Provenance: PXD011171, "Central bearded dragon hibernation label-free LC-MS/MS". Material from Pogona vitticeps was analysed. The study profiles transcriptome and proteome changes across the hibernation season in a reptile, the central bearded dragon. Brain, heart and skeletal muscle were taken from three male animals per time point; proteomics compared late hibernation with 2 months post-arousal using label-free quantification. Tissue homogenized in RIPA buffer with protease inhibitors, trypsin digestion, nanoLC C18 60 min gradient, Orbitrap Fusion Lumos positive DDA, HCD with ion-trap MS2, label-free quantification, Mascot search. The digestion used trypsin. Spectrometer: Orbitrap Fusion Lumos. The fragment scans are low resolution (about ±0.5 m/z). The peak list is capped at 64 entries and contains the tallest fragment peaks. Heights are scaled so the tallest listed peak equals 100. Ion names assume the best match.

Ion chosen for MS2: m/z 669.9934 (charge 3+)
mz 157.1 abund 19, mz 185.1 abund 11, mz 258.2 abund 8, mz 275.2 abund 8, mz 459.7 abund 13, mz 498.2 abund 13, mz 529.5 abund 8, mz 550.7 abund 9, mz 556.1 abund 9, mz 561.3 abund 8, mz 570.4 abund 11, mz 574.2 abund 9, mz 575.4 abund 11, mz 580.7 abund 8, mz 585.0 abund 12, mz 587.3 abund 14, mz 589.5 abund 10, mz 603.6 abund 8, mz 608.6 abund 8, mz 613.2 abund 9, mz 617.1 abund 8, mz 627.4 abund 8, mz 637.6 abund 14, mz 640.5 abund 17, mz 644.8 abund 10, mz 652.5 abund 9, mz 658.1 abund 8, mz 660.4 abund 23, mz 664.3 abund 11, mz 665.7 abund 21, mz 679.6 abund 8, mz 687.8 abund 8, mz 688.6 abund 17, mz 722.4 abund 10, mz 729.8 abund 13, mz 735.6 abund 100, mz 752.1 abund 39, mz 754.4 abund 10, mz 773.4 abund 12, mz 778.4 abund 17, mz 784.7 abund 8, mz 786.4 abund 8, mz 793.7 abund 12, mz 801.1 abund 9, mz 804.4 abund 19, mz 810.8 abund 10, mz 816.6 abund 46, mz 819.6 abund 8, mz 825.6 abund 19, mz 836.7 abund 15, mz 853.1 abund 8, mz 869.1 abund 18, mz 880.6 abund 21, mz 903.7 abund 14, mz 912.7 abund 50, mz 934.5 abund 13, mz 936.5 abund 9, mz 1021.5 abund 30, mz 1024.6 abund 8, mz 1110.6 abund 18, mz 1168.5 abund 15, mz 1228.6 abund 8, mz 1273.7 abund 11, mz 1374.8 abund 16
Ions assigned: y2 +QK 275.2; y5 +KAD 589.5; y6 +A 660.4; y7 +L 773.4; y8 +Y 936.5; y10 +SS 1110.6; y10++ 556.1; y11 +Y 1273.7; y11++ 637.6; y12 +T 1374.8; y12++ 687.8; y14++ +GA 752.1; y15++ +M(ox) 825.6; y16++ +S 869.1; y17++ +S 912.7; y17+++ 608.6; b2 +AL 185.1; b8 735.6; y2-NH3 258.2; y15-H2O++ 816.6; b16-H2O++ 801.1; a2 157.1; parent-H2O+++ 664.3
First choice: ALSSM(ox)GATYSSYLAKADQK (prob. 0.99)
Modifications: oxidation on M5
Theoretical neutral mass: 2006.9619 Da
Mass error: -1.8 ppm
Bond coverage: 12 of 18
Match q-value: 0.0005
Source protein: Troponin T, fast skeletal muscle (TNNT3, A0ABM5FL80)
Taxon: Pogona vitticeps